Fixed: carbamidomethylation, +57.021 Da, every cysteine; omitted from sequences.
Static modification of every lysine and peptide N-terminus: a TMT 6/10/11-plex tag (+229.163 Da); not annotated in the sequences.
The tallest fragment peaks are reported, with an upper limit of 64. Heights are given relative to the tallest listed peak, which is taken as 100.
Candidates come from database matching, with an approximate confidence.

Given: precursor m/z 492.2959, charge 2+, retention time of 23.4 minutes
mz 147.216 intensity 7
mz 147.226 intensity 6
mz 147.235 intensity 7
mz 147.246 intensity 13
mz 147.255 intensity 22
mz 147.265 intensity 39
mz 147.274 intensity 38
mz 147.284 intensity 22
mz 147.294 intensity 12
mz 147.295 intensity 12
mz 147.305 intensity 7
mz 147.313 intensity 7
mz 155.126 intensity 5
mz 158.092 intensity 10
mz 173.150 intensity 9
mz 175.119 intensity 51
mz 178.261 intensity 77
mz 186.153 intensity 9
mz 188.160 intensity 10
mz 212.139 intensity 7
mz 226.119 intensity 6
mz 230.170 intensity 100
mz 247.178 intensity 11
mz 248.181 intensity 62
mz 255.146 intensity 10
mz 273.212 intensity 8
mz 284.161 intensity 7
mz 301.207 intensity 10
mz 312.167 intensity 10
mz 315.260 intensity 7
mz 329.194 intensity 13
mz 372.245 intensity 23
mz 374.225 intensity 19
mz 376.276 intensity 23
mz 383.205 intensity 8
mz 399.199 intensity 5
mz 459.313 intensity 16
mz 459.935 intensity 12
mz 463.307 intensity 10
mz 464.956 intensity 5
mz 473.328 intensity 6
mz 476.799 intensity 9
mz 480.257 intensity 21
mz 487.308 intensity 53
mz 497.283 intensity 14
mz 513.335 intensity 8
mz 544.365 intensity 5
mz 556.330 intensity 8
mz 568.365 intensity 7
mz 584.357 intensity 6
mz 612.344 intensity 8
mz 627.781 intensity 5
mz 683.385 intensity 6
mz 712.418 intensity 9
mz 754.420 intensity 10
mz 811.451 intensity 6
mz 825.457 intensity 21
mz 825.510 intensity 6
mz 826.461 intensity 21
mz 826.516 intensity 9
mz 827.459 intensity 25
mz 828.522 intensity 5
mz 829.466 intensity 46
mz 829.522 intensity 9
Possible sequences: {"AAPVSGPR": "99%"}
Modifications: only the fixed ones
Chemical formula: C40[13C]4H75N12[15N]O12
Calculated monoisotopic mass: 982.5763 Da
Error: +1.0 ppm
Observed mass: 982.577 Da
Explained peaks: 175.119 y1, 329.194 y3, 612.344 y6, 683.385 y7, 301.207 b1, 372.245 b2, 568.365 b4, 712.418 b6, 158.092 y1-NH3, 255.146 y2-NH3, 312.167 y3-NH3, 399.199 y4-NH3, 497.283 y5-H2O, 273.212 a1, 230.170 whole tag

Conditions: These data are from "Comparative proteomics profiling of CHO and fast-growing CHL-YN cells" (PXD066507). Derived from Cricetulus griseus. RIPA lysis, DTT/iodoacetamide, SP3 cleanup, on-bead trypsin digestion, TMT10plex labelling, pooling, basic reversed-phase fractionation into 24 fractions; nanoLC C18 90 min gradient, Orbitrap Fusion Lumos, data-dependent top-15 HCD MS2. Experimental condition: tmt channels: CHO-K1-IgG cells, CHL-YN-IgG cells, lung tissue (triplicates); fraction: 12. Digestion was done with trypsin. Note that the data were acquired on Orbitrap Fusion Lumos with HCD fragmentation.